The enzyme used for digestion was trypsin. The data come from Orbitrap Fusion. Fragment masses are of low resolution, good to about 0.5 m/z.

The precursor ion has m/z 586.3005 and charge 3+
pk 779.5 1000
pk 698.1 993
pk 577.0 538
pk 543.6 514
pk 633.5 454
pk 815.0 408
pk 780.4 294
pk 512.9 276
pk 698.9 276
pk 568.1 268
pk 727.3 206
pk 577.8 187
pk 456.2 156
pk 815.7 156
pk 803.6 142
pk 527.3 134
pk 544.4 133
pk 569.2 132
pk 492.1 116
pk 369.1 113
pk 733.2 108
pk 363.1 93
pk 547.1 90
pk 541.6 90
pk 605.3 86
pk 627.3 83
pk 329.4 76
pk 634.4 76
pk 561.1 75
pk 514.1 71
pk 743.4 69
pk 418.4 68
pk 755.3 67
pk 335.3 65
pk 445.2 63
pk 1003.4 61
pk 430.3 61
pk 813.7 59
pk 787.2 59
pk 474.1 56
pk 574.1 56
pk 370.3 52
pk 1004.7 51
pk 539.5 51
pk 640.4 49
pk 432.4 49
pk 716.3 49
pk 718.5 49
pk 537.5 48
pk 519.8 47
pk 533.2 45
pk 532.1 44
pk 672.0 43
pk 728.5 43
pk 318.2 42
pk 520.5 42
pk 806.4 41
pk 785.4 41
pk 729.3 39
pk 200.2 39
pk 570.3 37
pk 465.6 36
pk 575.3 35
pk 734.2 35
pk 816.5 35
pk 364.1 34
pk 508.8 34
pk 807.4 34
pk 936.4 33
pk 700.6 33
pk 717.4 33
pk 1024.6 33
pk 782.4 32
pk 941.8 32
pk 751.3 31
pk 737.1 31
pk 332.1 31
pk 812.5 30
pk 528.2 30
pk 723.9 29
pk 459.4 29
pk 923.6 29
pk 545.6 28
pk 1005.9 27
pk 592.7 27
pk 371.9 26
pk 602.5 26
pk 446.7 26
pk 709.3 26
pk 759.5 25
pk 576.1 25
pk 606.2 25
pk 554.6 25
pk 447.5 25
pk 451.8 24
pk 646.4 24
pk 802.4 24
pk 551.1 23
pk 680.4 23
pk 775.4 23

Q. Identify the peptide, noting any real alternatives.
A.
* GAAYELQPVDLSTGAHK - high

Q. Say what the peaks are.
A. 779.5: y14^2+, 698.1: y13^2+, 577.0: y11^2+, 543.6: y15^3+, 633.5: y12^2+, 815.0: y15^2+, 512.9: y10^2+, 456.2: b9-H2O^2+, 492.1: b5, 733.2: b7, 363.1: b4, 605.3: b6, 474.1: b5-H2O, 716.3: b7-NH3, 734.2: b7 isotope, 606.2: b6 isotope

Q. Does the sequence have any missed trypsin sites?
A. Missed cleavages: none.